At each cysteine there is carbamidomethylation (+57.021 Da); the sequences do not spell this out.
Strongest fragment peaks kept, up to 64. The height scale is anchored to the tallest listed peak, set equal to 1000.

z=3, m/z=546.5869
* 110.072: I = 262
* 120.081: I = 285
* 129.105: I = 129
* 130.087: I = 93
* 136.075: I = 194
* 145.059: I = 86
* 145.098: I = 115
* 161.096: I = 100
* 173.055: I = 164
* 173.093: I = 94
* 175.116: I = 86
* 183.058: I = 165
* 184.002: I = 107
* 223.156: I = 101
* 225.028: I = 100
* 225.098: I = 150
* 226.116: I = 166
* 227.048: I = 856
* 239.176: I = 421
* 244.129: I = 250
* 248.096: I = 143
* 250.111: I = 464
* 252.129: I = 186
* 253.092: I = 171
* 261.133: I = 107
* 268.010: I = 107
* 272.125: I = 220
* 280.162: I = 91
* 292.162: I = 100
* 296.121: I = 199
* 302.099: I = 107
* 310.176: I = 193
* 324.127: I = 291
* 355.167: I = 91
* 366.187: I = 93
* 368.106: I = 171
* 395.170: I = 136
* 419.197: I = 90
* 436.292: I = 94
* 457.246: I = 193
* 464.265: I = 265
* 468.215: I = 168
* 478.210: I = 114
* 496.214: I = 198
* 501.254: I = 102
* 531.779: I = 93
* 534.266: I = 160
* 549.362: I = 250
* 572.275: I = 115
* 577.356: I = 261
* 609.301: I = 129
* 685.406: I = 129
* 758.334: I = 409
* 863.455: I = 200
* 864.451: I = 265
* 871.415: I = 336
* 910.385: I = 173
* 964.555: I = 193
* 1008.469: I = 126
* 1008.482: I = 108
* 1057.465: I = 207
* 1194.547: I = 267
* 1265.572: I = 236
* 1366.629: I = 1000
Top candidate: DGVTAADHLGEDFYK
Probability: 99%
Intensity explained: 37%; Order taken from the database: D1-G2, A6-D7, G10-E11, Y14-K15
Peak annotations: y_2 310.176, y_3 457.246, y_4 572.275, y_6 758.334, y_7 871.415, y_8 1008.482, y_10 1194.547, y_11 1265.572, y_12 1366.629, b_2 173.055, b_3 272.125, y_1-NH3 130.087, b_4-H2O 355.167, a_2 145.059, a_3 244.129, int. GED 302.099, int. AADH 395.170, immonium H 110.072, immonium F 120.081, immonium Y 136.075

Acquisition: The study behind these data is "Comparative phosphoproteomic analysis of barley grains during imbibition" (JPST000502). Embryos from imbibed half-grains were extracted in 8 M urea, digested with Lys-C and trypsin, and SDB-XC desalted. Phosphopeptides were enriched by HAMMOC titania tips and analysed by LC-MS/MS on a TripleTOF 5600. Sample details: organism: Hordeum vulgare; strain: Golden Promise; material: embryo; extract: phosphopeptide enrichment (HAMMOC, titania). Proteolytic enzyme: trypsin. For these measurements the instrument was TripleTOF 5600.